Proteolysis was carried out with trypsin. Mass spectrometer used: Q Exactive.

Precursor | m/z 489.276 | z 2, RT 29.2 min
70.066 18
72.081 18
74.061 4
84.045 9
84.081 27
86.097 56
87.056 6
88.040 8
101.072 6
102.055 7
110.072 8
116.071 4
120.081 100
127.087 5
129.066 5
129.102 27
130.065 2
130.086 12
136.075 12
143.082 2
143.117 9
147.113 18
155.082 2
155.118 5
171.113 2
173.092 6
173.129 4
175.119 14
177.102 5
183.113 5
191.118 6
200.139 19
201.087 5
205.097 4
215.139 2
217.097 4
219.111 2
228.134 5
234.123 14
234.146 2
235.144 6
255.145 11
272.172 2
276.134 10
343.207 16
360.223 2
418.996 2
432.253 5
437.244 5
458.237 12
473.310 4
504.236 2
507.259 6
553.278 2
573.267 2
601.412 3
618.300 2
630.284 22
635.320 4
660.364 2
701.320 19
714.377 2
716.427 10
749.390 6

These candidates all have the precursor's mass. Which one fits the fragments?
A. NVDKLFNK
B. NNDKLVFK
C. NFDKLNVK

Choice C, NFDKLNVK. In terms of matched b and y ions, the counts are 2 for A, 2 for B and 6 for C.

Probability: 0.99
Labelled peaks: {"147.11": "y1", "360.22": "y3", "473.31": "y4", "601.41": "y5", "716.43": "y6", "432.25": "y7^2+", "129.10": "y1-H2O", "130.09": "y1-NH3", "87.06": "a1", "234.12": "a2", "72.08": "imm(V)", "84.08": "imm(K-NH3)", "86.10": "imm(L/I)", "88.04": "imm(D)", "120.08": "imm(F)"}